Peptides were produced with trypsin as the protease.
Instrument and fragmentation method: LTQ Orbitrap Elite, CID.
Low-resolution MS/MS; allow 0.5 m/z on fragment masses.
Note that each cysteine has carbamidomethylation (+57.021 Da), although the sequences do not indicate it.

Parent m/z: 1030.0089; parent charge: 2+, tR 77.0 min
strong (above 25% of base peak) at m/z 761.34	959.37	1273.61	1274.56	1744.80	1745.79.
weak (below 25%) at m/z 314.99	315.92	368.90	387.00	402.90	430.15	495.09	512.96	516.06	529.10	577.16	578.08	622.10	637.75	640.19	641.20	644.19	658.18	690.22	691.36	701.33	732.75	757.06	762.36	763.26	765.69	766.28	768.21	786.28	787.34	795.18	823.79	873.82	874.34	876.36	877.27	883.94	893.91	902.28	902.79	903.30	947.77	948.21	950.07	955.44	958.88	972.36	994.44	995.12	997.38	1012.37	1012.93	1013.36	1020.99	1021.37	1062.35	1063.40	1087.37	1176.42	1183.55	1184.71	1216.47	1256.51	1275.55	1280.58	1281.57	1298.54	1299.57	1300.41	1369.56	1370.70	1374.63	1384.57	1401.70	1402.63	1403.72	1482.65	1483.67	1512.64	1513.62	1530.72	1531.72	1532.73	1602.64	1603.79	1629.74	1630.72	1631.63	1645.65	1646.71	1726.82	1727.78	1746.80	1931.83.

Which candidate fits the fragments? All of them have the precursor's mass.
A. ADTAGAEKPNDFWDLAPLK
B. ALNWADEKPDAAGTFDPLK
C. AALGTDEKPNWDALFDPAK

C (AALGTDEKPNWDALFDPAK). Matching b and y ions: 6 for A, 2 for B and 32 for C.

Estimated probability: 99%
Fragment annotation: y3 (314.99), y4 (430.15), b6 (529.10), y5 (577.16), y5 13C (578.08), b7-H2O (640.19), b7-H2O 13C (641.20), b7 (658.18), y6 (690.22), y12++ (701.33), y7 (761.34), y7 13C (762.36), b8 (786.28), b8 13C (787.34), y8 (876.36), y8 13C (877.27), y16++ (902.28), y17++ (959.37), y18++ (994.44), b10 (997.38), precursor-H2O++ (1020.99), b11 (1183.55), b11 13C (1184.71), y11-NH3 (1256.51), y11 (1273.61), y11 13C (1274.56), b12-H2O (1280.58), b12-NH3 (1281.57), b12 (1298.54), b12 13C (1299.57), b13 (1369.56), y12-NH3 (1384.57), y12 (1401.70), y12 13C (1402.63), b14 (1482.65), b14 13C (1483.67), y13-H2O (1512.64), y13 (1530.72), y13 13C (1531.72), b15 (1629.74), b15 13C (1630.72), y14 (1645.65), y14 13C (1646.71), b16-H2O (1726.82), b16-NH3 (1727.78), b16 (1744.80), b16 13C (1745.79), y15 (1746.80)